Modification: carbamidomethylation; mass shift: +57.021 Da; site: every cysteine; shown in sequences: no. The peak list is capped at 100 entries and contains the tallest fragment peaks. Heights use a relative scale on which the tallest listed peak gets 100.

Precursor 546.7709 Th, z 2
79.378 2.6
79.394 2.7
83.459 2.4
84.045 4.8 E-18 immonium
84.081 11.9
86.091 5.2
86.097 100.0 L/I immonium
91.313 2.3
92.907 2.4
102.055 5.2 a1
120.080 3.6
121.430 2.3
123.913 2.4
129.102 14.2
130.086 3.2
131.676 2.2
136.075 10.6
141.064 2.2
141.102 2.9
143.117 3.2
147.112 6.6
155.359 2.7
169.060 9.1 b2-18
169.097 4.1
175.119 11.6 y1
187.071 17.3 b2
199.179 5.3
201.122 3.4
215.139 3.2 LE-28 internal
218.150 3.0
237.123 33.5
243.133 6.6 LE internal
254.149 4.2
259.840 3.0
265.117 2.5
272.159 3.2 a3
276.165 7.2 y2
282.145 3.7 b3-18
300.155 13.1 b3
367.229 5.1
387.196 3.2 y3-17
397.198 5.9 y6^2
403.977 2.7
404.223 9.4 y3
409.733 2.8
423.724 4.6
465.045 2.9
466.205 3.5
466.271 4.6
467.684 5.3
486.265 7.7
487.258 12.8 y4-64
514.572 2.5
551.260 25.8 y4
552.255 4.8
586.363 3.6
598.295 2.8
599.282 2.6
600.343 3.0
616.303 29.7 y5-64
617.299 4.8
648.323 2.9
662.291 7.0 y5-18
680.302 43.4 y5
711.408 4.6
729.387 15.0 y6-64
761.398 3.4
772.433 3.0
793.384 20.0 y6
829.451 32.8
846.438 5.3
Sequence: EGLLEM[Oxidation]QTR
Posterior probability: 99%
PTMs: oxidation on M6; Molecular formula: C44H77N13O17S; Theoretical neutral mass: 1091.5281 Da; Precursor error: -0.8 ppm; Backbone bonds with an ion: 7 of 8; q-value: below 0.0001; Taxon: Bacillus atrophaeus; Order not fixed by the main ion series: E1-G2

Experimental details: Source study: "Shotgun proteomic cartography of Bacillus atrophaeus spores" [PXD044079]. The origin of the sample is Bacillus atrophaeus ATCC 9372. Cleavage enzyme: trypsin. Acquisition was done on Q Exactive HF.